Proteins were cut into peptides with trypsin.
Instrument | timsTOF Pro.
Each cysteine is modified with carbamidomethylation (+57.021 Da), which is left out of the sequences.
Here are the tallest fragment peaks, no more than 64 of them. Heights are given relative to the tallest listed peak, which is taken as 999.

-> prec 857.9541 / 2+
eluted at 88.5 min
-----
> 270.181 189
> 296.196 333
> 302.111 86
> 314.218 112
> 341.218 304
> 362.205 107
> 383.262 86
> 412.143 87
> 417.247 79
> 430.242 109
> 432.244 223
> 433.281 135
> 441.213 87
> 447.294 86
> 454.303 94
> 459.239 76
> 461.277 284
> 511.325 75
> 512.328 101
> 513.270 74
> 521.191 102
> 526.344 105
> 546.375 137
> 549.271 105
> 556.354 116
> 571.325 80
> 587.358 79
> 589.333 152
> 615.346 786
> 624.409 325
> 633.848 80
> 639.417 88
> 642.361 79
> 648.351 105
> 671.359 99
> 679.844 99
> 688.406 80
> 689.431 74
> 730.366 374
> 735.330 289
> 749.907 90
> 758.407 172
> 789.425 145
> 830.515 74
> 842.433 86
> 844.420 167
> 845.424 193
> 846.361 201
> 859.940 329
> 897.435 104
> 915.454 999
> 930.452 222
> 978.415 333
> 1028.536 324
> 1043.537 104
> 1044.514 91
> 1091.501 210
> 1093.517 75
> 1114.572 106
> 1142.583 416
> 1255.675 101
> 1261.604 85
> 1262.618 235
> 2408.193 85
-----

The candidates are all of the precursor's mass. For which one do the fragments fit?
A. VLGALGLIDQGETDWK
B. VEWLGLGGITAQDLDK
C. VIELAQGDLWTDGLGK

Candidate A, VLGALGLIDQGETDWK. b and y ions matched: 10 for A, 0 for B and 0 for C.

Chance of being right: 99%
What each peak is:
978.42 y8
624.41 b7
341.22 b4
735.33 y6
1091.50 y9
846.36 y7-NH3
270.18 b3
549.27 y4
454.30 b5
1261.60 y11
511.33 b6
Likely co-fragmented peptide: VTLFLNLANDPTIER (2+), giving y3 417.25, b4 461.28, y5 615.35, b6 688.41, y7 844.42, y8 915.45, y9 1028.54, y10 1142.58